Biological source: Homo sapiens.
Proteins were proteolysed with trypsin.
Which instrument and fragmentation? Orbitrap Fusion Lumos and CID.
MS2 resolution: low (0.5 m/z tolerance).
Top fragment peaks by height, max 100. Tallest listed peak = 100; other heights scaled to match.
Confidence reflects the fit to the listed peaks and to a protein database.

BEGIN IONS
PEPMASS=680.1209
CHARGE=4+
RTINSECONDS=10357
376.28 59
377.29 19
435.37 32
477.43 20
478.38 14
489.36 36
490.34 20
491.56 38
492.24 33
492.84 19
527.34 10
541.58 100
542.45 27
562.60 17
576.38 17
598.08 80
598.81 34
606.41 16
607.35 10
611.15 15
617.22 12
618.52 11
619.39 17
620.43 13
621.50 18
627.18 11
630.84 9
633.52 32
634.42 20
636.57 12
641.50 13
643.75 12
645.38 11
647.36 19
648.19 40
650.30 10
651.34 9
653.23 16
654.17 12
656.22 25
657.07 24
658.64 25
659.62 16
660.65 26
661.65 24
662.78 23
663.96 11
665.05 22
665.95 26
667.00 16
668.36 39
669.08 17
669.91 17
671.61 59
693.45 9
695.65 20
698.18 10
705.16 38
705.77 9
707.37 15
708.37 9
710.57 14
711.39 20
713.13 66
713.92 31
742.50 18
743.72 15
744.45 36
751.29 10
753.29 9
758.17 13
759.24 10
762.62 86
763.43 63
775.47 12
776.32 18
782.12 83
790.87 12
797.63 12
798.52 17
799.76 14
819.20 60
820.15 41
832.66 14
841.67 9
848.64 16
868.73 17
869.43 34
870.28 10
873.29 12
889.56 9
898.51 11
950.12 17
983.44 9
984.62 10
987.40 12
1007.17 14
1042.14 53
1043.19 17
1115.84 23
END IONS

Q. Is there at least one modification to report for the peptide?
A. Modified: yes (a TMT 6/10/11-plex tag on the N-terminus and a TMT 6/10/11-plex tag on K19).

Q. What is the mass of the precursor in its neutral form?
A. That works out to 2716.454 Da: (m/z − 1.00728) × 4.

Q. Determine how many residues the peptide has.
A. It has 19 residues.

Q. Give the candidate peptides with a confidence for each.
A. {"[+229.1629]-HMIEEIVLVDDASERDFLK[+229.1629]": "almost certain, 99%"}

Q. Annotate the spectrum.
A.
m/z 376.28: y1
m/z 377.29: y1 isotope
m/z 435.37: b5 2+
m/z 489.36: y2
m/z 541.58: b7 2+
m/z 598.08: b8 2+ or y8 2+
m/z 636.57: y3
m/z 647.36: b9 2+
m/z 705.16: b10 2+
m/z 713.13: y10 2+
m/z 762.62: y11 2+ or b11 2+
m/z 819.20: y12 2+
m/z 841.67: b13 2+
m/z 868.73: y13 2+
m/z 869.43: b5
m/z 870.28: b5 isotope